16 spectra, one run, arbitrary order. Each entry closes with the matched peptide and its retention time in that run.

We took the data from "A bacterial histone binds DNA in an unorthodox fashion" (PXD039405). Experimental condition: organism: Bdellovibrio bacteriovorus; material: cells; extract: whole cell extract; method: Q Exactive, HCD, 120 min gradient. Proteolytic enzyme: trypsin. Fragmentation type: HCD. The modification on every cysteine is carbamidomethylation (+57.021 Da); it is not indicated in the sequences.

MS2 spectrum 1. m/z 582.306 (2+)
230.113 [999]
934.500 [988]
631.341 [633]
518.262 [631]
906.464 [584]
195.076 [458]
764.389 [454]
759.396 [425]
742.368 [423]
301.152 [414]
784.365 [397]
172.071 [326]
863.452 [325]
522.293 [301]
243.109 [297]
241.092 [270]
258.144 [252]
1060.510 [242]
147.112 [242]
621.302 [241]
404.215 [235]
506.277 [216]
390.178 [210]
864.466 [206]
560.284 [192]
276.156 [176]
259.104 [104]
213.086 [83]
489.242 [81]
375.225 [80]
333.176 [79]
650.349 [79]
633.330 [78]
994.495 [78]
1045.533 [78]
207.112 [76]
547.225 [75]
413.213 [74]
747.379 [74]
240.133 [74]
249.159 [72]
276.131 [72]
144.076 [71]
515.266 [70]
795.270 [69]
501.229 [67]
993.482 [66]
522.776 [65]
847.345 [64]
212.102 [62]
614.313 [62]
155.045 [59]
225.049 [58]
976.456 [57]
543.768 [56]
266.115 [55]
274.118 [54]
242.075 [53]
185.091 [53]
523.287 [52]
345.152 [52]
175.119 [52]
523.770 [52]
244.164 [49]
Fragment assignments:
  147.11 y1
  276.16 y2
  375.23 y3
  522.29 y4
  650.35 y5
  764.39 y6
  863.45 y7
  934.50 y8
  230.11 b2
  301.15 b3
  258.14 y2-H2O
  633.33 y5-NH3
  747.38 y6-NH3
  1045.53 y9-NH3
  522.78 y9-H2O++
  212.10 b2-H2O
  213.09 b2-NH3
  390.18 internal NQF
  413.21 internal QAVN
  489.24 internal VNQF
Call: TQAVNQFVEK
Estimated confidence: high, 99%
Retention time: 58.5 min

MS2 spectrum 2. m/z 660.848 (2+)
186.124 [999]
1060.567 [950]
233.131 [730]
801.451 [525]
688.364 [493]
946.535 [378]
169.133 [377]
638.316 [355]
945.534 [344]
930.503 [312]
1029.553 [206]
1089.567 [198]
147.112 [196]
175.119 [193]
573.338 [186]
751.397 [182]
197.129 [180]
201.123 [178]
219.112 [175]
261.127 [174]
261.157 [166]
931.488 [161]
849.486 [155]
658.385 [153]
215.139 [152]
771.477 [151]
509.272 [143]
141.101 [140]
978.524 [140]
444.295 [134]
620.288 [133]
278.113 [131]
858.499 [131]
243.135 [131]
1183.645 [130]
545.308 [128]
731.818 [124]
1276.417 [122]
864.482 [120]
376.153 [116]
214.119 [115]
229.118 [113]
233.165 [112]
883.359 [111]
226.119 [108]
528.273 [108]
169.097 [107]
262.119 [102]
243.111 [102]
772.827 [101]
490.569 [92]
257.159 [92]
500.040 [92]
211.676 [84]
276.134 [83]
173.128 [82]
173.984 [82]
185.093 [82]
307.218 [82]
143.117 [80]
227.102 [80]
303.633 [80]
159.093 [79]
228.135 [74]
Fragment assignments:
  175.12 y1
  545.31 y4
  658.39 y5
  771.48 y6
  858.50 y7
  945.53 y8
  1060.57 y9
  261.13 b2
  376.15 b3
  528.27 y4-NH3
  197.13 b2-CH4SO
  243.11 b2-H2O
  233.13 a2
  946.54 y8 iso1
Call: M[Oxidation]LDSSLLEQLR
Estimated confidence: high, 99%
Retention time: 116.7 min

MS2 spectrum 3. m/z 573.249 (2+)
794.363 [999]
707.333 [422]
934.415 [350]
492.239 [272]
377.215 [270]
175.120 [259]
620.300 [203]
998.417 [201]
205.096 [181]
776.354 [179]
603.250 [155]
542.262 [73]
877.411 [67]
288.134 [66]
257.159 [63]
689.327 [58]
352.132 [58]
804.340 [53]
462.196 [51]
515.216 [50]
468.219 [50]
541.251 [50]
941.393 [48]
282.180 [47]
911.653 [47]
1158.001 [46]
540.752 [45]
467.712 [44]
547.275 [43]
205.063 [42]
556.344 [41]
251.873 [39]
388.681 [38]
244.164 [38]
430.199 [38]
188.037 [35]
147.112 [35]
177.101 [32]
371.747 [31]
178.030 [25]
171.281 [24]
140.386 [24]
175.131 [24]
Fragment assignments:
  175.12 y1
  377.22 y3
  492.24 y4
  620.30 y5
  707.33 y6
  794.36 y7
  941.39 y8
  998.42 y9
  205.10 b2
  352.13 b3
  689.33 y6-H2O
  776.35 y7-H2O
  388.68 y7-H2O++
  462.20 y8-H2O++
  934.42 y9-CH4SO
  288.13 b3-CH4SO
  177.10 a2
  541.25 p-CH4SO++
  205.06 internal GM[Oxidation]
Call: FGM[Oxidation]SSQDTTR
Estimated confidence: high, 99%
Retention time: 37.7 min

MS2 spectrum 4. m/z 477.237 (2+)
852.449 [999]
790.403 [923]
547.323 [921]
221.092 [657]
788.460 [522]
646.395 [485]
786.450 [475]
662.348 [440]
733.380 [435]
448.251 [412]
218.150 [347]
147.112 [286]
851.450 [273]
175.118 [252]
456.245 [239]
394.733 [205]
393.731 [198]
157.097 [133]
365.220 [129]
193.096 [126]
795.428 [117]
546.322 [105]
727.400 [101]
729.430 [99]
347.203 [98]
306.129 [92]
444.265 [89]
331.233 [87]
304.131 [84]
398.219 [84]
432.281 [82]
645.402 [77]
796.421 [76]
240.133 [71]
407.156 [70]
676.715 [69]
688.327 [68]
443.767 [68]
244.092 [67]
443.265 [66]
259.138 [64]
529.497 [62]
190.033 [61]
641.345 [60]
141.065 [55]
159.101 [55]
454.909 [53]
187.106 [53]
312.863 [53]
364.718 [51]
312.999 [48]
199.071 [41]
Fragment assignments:
  175.12 y1
  347.20 y3
  448.25 y4
  547.32 y5
  662.35 y6
  733.38 y7
  790.40 y8
  221.09 b2
  407.16 b4
  259.14 y2-NH3
  193.10 a2
  244.09 internal GAD
Call: YGADVTATR
Estimated confidence: high, 99%
Retention time: 46.6 min

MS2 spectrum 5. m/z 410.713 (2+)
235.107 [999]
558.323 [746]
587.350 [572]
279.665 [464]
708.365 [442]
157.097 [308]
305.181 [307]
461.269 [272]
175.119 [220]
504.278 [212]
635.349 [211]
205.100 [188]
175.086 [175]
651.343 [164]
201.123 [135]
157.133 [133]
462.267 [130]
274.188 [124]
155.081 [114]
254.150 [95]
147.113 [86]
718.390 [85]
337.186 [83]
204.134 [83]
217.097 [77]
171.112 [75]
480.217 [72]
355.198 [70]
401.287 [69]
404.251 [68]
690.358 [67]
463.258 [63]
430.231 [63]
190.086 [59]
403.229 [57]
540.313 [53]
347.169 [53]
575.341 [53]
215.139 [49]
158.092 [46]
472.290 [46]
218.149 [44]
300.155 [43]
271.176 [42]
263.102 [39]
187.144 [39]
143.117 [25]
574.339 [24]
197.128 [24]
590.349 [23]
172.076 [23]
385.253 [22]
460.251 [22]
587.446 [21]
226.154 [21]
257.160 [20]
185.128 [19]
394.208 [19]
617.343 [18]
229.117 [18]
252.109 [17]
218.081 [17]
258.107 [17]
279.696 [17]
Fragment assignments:
  147.11 y1
  204.13 y2
  305.18 y3
  404.25 y4
  461.27 y5
  558.32 y6
  279.67 y6++
  263.10 b2
  540.31 y6-H2O
  235.11 a2
  254.15 internal PGV
  355.20 internal PGVT
Call: DFPGVTGK
Estimated confidence: high, 99%
Retention time: 70.1 min

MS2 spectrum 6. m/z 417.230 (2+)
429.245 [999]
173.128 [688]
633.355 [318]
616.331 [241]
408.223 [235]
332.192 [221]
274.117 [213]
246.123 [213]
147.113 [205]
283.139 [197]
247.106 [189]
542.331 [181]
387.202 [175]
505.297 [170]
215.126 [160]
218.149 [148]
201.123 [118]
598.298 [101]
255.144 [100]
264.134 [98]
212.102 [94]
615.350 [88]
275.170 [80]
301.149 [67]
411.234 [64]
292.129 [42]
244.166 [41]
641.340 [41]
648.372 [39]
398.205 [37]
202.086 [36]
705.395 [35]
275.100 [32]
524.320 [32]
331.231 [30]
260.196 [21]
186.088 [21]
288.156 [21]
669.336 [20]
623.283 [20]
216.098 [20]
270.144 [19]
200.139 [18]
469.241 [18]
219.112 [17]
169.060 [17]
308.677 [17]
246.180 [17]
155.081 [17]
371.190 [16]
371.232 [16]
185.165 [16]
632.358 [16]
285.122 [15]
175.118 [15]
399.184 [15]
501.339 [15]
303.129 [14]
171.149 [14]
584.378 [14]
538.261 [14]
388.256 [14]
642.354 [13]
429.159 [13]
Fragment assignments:
  147.11 y1
  218.15 y2
  275.17 y3
  332.19 y4
  429.25 y5
  215.13 y5++
  542.33 y6
  705.40 y7
  292.13 b2
  200.14 y2-H2O
  201.12 y2-NH3
  274.12 b2-H2O
  275.10 b2-NH3
  387.20 b3-H2O
  598.30 b6-H2O
  669.34 b7-H2O
  264.13 a2
  408.22 p-H2O++
  155.08 internal PG
  186.09 internal GGA
  212.10 internal PGG
  283.14 internal PGGA
Call: QYLPGGAK
Estimated confidence: high, 99%
Retention time: 48.4 min

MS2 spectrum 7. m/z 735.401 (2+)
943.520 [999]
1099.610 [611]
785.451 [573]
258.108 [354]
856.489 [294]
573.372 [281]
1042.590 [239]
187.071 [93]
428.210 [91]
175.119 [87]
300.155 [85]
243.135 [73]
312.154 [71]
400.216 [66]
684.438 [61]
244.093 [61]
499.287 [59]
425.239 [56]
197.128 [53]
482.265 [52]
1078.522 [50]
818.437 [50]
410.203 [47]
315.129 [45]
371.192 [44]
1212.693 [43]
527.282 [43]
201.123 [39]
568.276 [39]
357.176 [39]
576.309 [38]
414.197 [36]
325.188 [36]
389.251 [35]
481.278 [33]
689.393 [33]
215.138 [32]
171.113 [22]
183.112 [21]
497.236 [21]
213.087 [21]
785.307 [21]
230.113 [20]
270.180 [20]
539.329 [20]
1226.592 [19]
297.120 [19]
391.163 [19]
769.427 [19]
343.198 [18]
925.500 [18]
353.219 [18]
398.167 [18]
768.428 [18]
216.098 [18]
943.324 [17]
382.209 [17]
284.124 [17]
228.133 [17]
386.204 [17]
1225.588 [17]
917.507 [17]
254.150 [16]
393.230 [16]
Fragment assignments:
  175.12 y1
  389.25 y3
  573.37 y5
  785.45 y7
  393.23 y7++
  856.49 y8
  943.52 y9
  1042.59 y10
  1099.61 y11
  1212.69 y12
  258.11 b3
  371.19 b4
  428.21 b5
  527.28 b6
  768.43 y7-NH3
  410.20 b5-H2O
  230.11 a3
  343.20 a4
  400.22 a5
  499.29 a6
  171.11 internal LG
  187.07 internal GE
  197.13 internal LT-H2O
  213.09 internal PD
  215.14 internal LT
  243.14 internal EL
  270.18 internal LGV
  284.12 internal APD
  300.16 internal GEL
  357.18 internal GELG
Call: AGELGVSAPDALTLR
Estimated confidence: high, 99%
Retention time: 109.3 min

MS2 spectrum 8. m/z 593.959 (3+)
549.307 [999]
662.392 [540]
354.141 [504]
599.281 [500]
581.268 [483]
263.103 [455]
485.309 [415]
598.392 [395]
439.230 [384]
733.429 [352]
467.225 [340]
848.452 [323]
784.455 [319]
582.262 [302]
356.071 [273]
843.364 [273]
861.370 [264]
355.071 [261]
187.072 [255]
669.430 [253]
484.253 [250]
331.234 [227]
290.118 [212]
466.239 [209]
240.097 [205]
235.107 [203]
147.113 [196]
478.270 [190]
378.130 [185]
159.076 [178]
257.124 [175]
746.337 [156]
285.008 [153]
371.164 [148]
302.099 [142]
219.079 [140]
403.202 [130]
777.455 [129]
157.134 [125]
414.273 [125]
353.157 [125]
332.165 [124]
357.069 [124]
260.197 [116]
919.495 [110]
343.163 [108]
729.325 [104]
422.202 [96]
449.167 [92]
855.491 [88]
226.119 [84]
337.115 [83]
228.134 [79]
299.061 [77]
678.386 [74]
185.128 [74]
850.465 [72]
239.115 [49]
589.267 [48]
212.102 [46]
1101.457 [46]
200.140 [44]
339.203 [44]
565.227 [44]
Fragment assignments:
  147.11 y1
  260.20 y2
  331.23 y3
  478.27 y4
  549.31 y5
  662.39 y6
  733.43 y7
  848.45 y8
  919.50 y9
  257.12 b2
  371.16 b3
  484.25 b4
  599.28 b5
  861.37 b7
  414.27 y4-CH4SO
  485.31 y5-CH4SO
  598.39 y6-CH4SO
  669.43 y7-CH4SO
  784.46 y8-CH4SO
  855.49 y9-CH4SO
  239.12 b2-H2O
  240.10 b2-NH3
  353.16 b3-H2O
  354.14 b3-NH3
  466.24 b4-H2O
  467.23 b4-NH3
  581.27 b5-H2O
  729.33 b6-NH3
  843.36 b7-H2O
  1101.46 b10-NH3
  157.13 internal AL-CO
  159.08 internal DA-CO
  185.13 internal AL
  187.07 internal DA
  200.14 internal NI-CO
  219.08 internal AM[Oxidation]
  228.13 internal NI
  235.11 internal DF-CO
  263.10 internal DF
  290.12 internal AM[Oxidation]A
  302.10 internal DAD
  332.17 internal LAM[Oxidation]
  343.16 internal NID
  378.13 internal DFD
  403.20 internal ALAM[Oxidation]
  449.17 internal DFDA
Call: QQNIDFDADALAM[Oxidation]ALK
Estimated confidence: high, 99%
Retention time: 126.6 min

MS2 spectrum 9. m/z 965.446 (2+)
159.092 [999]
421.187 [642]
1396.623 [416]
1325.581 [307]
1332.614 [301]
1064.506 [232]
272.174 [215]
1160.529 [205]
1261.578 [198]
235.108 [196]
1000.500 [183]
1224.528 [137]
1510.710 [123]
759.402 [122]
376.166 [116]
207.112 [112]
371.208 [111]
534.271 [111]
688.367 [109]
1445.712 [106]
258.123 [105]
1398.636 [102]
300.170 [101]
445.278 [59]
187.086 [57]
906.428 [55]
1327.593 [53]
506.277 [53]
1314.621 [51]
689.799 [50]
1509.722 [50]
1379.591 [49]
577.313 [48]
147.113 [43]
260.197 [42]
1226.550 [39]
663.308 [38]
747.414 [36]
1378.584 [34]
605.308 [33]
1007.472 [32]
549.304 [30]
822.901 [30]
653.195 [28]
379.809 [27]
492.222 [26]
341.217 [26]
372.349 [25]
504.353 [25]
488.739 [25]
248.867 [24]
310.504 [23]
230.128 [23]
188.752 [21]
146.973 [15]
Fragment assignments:
  147.11 y1
  260.20 y2
  445.28 y4
  688.37 y6
  759.40 y7
  906.43 y8
  1064.51 y10
  1224.53 y11
  1325.58 y12
  1396.62 y13
  235.11 b2
  421.19 b3
  534.27 b4
  605.31 b5
  1000.50 y10-CH4SO
  1261.58 y12-CH4SO
  1332.61 y13-CH4SO
  1379.59 y13-NH3
  1445.71 y14-CH4SO
  207.11 a2
  506.28 a4
  577.31 a5
  230.13 internal AW-CO
  258.12 internal AW
  272.17 internal WI-CO
  300.17 internal WI
  371.21 internal AWI
  159.09 immonium W
Call: YAWIATCGTM[Oxidation]ANENALK
Estimated confidence: high, 99%
Retention time: 97.6 min

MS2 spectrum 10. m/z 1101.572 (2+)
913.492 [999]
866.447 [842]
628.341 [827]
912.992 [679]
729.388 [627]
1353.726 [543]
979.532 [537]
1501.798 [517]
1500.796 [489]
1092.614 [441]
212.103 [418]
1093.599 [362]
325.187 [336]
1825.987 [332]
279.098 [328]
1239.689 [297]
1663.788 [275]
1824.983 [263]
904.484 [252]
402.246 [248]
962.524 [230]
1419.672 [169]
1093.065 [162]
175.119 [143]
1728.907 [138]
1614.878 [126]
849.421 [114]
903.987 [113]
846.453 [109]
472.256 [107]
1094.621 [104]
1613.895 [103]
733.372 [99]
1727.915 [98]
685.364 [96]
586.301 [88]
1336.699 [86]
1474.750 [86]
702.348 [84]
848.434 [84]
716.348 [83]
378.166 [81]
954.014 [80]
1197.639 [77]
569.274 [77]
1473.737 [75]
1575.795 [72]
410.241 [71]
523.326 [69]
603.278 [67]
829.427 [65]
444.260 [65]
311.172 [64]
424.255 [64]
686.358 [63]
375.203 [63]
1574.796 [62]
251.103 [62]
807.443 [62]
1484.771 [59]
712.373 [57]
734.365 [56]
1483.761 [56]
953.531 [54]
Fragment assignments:
  175.12 y1
  402.25 y4
  628.34 y6
  729.39 y7
  866.45 y8
  979.53 y9
  1092.61 y10
  1239.69 y11
  1353.73 y12
  1500.80 y13
  1613.90 y14
  807.44 y14++
  1727.92 y15
  1824.98 y16
  912.99 y16++
  962.52 y17++
  279.10 b2
  378.17 b3
  702.35 b6
  849.42 b7
  1336.70 b11
  1574.80 b13
  848.43 y8-H2O
  1483.76 y13-NH3
  903.99 y16-H2O++
  904.48 y16-NH3++
  954.01 y17-NH3++
  251.10 a2
  1093.07 p-NH3++
  212.10 internal PN
  311.17 internal VPN
  325.19 internal PNL
  375.20 internal NLF
  424.26 internal VPNL
  472.26 internal PNLF
  586.30 internal PNLFN
  913.49 y16++ iso1
  1484.77 y13-NH3 iso1
  1501.80 y13 iso1
  1575.80 b13 iso1
  1728.91 y15 iso1
  1825.99 y16 iso1
Call: YDVPNLFNFLLHTPEGGLR
Estimated confidence: high, 99%
Retention time: 137.0 min

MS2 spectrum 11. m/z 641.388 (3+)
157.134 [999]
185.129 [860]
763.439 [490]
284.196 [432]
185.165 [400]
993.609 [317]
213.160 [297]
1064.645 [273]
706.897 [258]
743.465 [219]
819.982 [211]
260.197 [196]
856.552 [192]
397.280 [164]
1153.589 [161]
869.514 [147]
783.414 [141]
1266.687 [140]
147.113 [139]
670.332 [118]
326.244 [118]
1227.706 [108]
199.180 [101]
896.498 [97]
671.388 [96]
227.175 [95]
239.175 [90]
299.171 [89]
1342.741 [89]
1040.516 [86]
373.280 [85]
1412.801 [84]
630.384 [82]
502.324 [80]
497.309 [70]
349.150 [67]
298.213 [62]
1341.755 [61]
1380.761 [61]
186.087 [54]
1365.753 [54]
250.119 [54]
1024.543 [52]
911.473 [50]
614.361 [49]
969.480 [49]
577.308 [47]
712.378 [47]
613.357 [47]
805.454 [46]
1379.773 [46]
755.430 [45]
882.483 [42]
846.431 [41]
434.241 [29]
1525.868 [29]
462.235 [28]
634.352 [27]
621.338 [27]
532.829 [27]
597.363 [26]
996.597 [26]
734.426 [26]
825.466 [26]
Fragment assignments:
  147.11 y1
  260.20 y2
  373.28 y3
  502.32 y4
  630.38 y5
  743.47 y6
  856.55 y7
  993.61 y8
  497.31 y8++
  1064.65 y9
  532.83 y9++
  1227.71 y10
  614.36 y10++
  1341.76 y11
  1412.80 y12
  706.90 y12++
  1525.87 y13
  763.44 y13++
  819.98 y14++
  869.51 y15++
  185.13 b2
  284.20 b3
  397.28 b4
  613.36 y5-NH3
  157.13 a2
  185.17 internal IV-CO
  186.09 internal AN
  199.18 internal IL-CO
  213.16 internal IV
  227.18 internal IL
  298.21 internal ILA
  299.17 internal LAN
  326.24 internal IVI
  349.15 internal ANY
  462.24 internal LANY
Call: AIVILANYAHLLQEILK
Estimated confidence: high, 99%
Retention time: 138.8 min

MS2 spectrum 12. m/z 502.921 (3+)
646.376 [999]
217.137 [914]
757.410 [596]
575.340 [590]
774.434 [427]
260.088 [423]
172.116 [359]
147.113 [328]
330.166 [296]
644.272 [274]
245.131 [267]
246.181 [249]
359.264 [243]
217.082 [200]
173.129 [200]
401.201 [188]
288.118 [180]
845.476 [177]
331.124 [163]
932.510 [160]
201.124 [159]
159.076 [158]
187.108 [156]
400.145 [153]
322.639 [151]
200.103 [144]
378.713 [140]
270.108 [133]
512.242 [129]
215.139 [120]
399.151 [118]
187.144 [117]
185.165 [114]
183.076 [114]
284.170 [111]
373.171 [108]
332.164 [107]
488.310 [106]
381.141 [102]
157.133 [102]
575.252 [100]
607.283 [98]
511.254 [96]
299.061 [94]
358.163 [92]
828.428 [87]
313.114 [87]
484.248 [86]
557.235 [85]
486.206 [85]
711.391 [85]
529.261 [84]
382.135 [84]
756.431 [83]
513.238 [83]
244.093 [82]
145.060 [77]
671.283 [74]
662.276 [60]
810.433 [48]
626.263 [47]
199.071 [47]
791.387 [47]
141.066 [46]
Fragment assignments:
  147.11 y1
  246.18 y2
  359.26 y3
  488.31 y4
  575.34 y5
  646.38 y6
  774.43 y7
  845.48 y8
  932.51 y9
  245.13 b2
  332.16 b3
  575.25 b6
  662.28 b7
  756.43 y7-H2O
  757.41 y7-NH3
  378.71 y7-H2O++
  486.21 b5-H2O
  557.24 b6-H2O
  644.27 b7-H2O
  217.14 a2
  141.07 internal AS-H2O
  145.06 internal SG
  159.08 internal AS
  173.13 internal LS-CO
  199.07 internal SE-H2O
  200.10 internal AQ
  201.12 internal LS
  217.08 internal SE
  244.09 internal GDA
  260.09 internal SGD
  270.11 internal ASE-H2O
  288.12 internal ASE
  330.17 internal SEL
  331.12 internal SGDA
  373.17 internal LSGD
  401.20 internal ASEL
Call: MLSGDASAQASELVK
Estimated confidence: fairly high, 95%
Retention time: 83.9 min

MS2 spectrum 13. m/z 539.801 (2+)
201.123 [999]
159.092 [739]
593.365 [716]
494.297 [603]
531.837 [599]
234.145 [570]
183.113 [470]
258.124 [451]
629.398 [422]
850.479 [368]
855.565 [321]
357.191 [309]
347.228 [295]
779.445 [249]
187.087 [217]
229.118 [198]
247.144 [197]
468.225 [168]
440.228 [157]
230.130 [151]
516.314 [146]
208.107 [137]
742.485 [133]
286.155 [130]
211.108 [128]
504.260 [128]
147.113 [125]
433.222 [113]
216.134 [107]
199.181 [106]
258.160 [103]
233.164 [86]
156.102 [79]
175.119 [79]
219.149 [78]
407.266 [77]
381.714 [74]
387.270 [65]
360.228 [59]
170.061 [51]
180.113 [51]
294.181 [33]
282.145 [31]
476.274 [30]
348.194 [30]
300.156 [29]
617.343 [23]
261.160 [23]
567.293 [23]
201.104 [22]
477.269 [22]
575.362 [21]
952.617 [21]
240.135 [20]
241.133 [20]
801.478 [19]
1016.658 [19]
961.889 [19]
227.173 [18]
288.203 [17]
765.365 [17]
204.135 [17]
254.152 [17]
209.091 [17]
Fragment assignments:
  147.11 y1
  234.15 y2
  347.23 y3
  494.30 y4
  593.37 y5
  779.45 y6
  850.48 y7
  229.12 b2
  300.16 b3
  216.13 y2-H2O
  477.27 y4-NH3
  381.71 y6-NH3++
  211.11 b2-H2O
  282.15 b3-H2O
  468.23 b4-H2O
  567.29 b5-H2O
  201.12 a2
  219.15 internal VF-CO
  230.13 internal AW-CO
  233.16 internal FI-CO
  247.14 internal VF
  258.12 internal AW
  258.16 internal WV-CO
  261.16 internal FI
  286.16 internal WV
  348.19 internal FIS
  357.19 internal VAW
  360.23 internal VFI
  433.22 internal WVF
  504.26 internal AWVF
  159.09 immonium W
Call: EVAWVFISK
Estimated confidence: high, 99%
Retention time: 119.9 min

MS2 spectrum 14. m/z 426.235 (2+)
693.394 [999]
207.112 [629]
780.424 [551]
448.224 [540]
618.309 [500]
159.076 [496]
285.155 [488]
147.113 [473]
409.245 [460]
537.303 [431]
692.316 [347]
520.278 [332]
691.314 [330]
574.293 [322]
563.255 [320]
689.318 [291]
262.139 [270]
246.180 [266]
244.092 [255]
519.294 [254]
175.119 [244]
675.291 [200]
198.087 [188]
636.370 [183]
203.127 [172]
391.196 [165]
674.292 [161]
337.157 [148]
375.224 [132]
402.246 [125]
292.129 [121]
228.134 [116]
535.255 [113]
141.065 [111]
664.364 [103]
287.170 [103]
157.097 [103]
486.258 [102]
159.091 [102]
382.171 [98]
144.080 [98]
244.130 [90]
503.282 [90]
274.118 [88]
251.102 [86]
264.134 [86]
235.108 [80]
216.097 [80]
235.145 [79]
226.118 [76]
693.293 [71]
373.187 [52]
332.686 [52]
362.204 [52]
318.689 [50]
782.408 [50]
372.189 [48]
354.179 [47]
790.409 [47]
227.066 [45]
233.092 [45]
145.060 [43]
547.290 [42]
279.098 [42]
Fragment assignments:
  147.11 y1
  246.18 y2
  409.25 y3
  537.30 y4
  636.37 y5
  318.69 y5++
  693.39 y6
  780.42 y7
  159.08 b2
  216.10 b3
  519.29 y4-H2O
  520.28 y4-NH3
  141.07 b2-H2O
  198.09 b3-H2O
  226.12 internal SGV-H2O
  244.13 internal SGV
  285.16 internal GVQ
  372.19 internal SGVQ
  391.20 internal VQY
Call: ASGVQYVK
Estimated confidence: high, 99%
Retention time: 43.3 min

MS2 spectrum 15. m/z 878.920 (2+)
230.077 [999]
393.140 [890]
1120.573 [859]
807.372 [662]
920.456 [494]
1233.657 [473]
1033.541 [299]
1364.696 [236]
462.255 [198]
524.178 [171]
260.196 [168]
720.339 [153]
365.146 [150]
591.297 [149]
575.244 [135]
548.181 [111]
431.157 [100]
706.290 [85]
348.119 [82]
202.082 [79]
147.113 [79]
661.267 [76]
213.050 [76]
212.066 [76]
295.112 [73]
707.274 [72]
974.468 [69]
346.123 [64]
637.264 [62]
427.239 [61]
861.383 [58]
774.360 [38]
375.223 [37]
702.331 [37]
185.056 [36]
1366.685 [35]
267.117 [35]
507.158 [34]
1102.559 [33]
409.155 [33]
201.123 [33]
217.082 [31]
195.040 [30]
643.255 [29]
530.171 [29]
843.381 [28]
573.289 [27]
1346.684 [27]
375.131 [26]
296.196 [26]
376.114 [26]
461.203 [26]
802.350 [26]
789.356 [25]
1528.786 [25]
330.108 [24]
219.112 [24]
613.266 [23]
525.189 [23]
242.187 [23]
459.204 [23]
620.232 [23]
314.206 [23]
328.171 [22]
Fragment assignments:
  147.11 y1
  260.20 y2
  375.22 y3
  462.26 y4
  591.30 y5
  720.34 y6
  807.37 y7
  920.46 y8
  1033.54 y9
  1120.57 y10
  1233.66 y11
  1364.70 y12
  230.08 b2
  393.14 b3
  524.18 b4
  637.26 b5
  242.19 y2-H2O
  573.29 y5-H2O
  702.33 y6-H2O
  789.36 y7-H2O
  1102.56 y10-H2O
  1346.68 y12-H2O
  212.07 b2-H2O
  213.05 b2-NH3
  375.13 b3-H2O
  376.11 b3-NH3
  507.16 b4-NH3
  620.23 b5-NH3
  706.29 b6-H2O
  707.27 b6-NH3
  202.08 a2
  365.15 a3
  201.12 internal LS
  217.08 internal SE
  267.12 internal YM-CO
  295.11 internal YM
  296.20 internal LSL-H2O
  314.21 internal LSL
  346.12 internal SEE
  409.16 internal NYM
  459.20 internal LSEE
Call: DNYMLSLLSEESDLK
Estimated confidence: high, 99%
Retention time: 134.6 min

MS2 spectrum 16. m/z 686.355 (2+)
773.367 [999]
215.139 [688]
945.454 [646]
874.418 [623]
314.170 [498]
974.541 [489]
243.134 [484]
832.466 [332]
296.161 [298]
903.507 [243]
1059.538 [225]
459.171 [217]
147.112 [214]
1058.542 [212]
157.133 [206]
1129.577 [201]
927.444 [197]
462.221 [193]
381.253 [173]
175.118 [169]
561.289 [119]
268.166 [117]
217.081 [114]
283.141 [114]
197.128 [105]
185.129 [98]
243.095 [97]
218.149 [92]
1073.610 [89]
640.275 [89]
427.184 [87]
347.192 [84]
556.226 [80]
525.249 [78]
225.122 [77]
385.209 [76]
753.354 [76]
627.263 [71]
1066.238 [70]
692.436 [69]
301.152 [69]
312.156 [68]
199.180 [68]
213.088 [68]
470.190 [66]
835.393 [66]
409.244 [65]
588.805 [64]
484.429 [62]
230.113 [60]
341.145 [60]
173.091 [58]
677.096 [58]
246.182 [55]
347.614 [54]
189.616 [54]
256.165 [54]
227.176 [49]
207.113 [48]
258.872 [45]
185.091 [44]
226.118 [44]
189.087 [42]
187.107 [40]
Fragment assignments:
  147.11 y1
  218.15 y2
  347.19 y3
  462.22 y4
  561.29 y5
  773.37 y7
  874.42 y8
  945.45 y9
  1058.54 y10
  1129.58 y11
  243.13 b2
  314.17 b3
  927.44 y9-H2O
  225.12 b2-H2O
  296.16 b3-H2O
  409.24 b4-H2O
  215.14 a2
  157.13 internal LA-CO
  173.09 internal AT
  185.09 internal PD-CO
  185.13 internal LA
  213.09 internal PD
  256.17 internal ALA
  312.16 internal PDV
  427.18 internal PDVD
  459.17 internal DVDE
  556.23 internal PDVDE
  627.26 internal PDVDEA
  1059.54 y10 iso1
Call: ELALATPDVDEAK
Estimated confidence: high, 99%
Retention time: 91.9 min